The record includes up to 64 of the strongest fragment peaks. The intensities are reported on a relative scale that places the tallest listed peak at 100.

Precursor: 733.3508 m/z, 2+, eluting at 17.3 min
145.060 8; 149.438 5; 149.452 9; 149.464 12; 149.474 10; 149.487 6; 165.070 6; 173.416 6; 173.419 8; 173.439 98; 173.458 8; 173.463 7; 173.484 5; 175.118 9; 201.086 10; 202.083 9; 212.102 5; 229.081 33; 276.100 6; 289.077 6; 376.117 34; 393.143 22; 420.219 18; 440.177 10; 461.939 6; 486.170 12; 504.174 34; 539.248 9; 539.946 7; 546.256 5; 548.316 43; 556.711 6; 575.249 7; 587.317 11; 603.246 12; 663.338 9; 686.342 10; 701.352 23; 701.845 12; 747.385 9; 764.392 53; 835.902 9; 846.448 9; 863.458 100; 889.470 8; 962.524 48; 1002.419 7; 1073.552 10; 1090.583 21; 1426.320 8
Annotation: 145.060 (int(GS)), 175.118 (y1), 201.086 (a2), 229.081 (b2), 276.100 (int(M(ox)Q)), 376.117 (b3), 420.219 (y4), 440.177 (b4-CH4SO), 504.174 (b4), 539.248 (b5-CH4SO), 548.316 (y5), 575.249 (a5), 603.246 (b5), 663.338 (y6), 701.352 (parent-CH4SO 2+), 764.392 (y7), 863.458 (y8), 962.524 (y9), 1073.552 (y10-NH3), 1090.583 (y10)
Sequences that fit: {"(+26)-SDM(ox)QVVTDKGSTR": 0.85}
Theoretical neutral mass: 1464.6879 Da; Bond coverage: 9 of 12; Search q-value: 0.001; Protein match: Nitroreductase-family protein (CD630_11250, Q18AY4); Location: 161-173; Organism: Clostridioides difficile

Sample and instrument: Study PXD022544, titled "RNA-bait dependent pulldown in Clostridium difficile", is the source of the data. Sample from Clostridioides difficile 630. Bait RNAs coupled to adaptor-biotin streptavidin Dynabeads M-270; lysate applied, washed, eluted with LDS sample buffer; LC-MS/MS on Orbitrap Fusion. Conditions of this sample: strain: 630; material: cell lysate; extract: RNA-bait pull-down eluate (streptavidin beads). The protease used was trypsin. Fragmentation was carried out by HCD, with Orbitrap Fusion as the instrument.